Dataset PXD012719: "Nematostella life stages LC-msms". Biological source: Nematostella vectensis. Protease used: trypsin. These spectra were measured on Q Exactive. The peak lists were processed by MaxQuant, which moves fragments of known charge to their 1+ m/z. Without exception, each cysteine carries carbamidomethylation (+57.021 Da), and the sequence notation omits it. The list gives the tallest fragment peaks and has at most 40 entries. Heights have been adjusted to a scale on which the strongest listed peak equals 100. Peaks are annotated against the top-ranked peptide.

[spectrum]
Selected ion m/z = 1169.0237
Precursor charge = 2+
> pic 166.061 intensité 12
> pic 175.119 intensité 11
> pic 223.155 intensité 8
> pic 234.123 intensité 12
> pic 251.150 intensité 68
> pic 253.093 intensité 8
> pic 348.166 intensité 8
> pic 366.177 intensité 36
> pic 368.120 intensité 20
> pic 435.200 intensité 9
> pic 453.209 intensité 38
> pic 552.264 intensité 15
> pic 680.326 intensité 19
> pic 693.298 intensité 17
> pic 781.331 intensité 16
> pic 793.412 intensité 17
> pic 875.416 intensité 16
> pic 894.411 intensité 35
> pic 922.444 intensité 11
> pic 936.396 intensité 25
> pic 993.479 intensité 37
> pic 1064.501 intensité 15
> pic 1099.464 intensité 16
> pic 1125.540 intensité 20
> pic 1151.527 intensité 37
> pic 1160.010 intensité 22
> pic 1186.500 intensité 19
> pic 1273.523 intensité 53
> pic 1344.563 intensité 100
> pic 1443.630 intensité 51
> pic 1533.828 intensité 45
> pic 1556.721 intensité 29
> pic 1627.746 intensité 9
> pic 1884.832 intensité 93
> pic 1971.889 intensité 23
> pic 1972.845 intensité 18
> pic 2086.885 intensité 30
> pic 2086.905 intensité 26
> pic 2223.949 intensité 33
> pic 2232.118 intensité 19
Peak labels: 175.12: y1+; 435.20: y3+; 693.30: y6+; 936.40: y8+; 1099.46: y9+; 1186.50: y10+; 1273.52: y11+; 1344.56: y12+; 1443.63: y13+; 1556.72: y14+; 1627.75: y15+; 1884.83: y17+; 1971.89: y18+; 2086.91: y19+; 2223.95: y20+; 251.15: b2+; 366.18: b3+; 453.21: b4+; 781.33: b7+; 894.41: b8+; 993.48: b9+; 348.17: b3-H2O+; 223.16: a2+; 1160.01: precursor-H2O++; 253.09: internal-HD
Top hit: LHDSPCALVASSYGWSGNMER
Estimated confidence: firm
Other contenders: n/a
Modifications: only the fixed ones
Molecular formula: C99H149N29O33S2
Precursor mass error: +0.6 ppm
Matched intensity: 72%
Cleavages seen: 15 of 20
Protein: Histidine kinase/HSP90-like ATPase domain-containing protein (NEMVEDRAFT_v1g181671, A7RT97)
Protein's organism: Nematostella vectensis
Observed mass: 2336.033 Da